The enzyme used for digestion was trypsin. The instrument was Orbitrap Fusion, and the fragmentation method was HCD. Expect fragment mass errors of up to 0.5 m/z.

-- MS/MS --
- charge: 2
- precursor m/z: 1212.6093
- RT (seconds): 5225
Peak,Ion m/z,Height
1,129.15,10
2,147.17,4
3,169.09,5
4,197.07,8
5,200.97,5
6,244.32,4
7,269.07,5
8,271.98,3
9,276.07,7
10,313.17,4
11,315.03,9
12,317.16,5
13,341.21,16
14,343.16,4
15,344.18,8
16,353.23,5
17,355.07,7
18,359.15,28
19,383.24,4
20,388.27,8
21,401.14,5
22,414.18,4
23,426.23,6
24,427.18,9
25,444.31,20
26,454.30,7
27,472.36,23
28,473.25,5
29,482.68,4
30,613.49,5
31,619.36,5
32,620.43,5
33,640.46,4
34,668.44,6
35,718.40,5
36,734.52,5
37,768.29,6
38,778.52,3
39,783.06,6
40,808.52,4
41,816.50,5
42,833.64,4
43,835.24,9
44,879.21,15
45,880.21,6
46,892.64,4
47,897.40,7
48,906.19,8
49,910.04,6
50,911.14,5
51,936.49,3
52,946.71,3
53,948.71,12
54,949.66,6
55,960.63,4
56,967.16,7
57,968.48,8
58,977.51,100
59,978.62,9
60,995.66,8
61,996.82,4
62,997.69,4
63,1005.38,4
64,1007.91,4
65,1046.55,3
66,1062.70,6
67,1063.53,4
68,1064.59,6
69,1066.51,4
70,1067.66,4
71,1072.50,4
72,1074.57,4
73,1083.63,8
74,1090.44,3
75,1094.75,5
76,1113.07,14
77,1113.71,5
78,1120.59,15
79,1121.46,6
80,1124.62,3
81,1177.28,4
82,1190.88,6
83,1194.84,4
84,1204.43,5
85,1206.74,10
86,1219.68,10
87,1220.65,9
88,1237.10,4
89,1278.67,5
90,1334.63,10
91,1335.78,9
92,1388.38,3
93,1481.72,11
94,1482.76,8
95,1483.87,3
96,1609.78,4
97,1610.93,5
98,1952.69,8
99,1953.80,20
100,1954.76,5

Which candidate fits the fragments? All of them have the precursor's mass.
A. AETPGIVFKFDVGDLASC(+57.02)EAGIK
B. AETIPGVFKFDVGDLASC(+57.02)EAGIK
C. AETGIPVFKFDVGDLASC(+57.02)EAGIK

Option C.

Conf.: near certain
Matched peaks: b_4 at 359.15 | b_5 at 472.36 | a_5 at 444.31 | b_4-H2O at 341.21 | y_16++ at 879.21 | y_11 at 1120.59 | y_9 at 948.71 | y_14 at 1481.72 | y_12 at 1219.68 | y_1-H2O at 129.15 | y_13 at 1334.63 | y_12 isotope at 1220.65 | y_13 isotope at 1335.78 | y_8 at 835.24 | y_14 isotope at 1482.76 | y_4 at 388.27 | b_5-H2O at 454.30 | y_9 isotope at 949.66 | y_11 isotope at 1121.46 | b_7 at 668.44 | a_10 at 1062.70 | y_3 at 317.16 | b_5 isotope at 473.25 | y_15 isotope at 1610.93 | b_2 at 200.97 | b_10-H2O at 1072.50 | y_1 at 147.17 | a_7 at 640.46 | y_15 at 1609.78 | y_22++ at 1177.28 | y_10-NH3 at 1046.55 | b_10 at 1090.44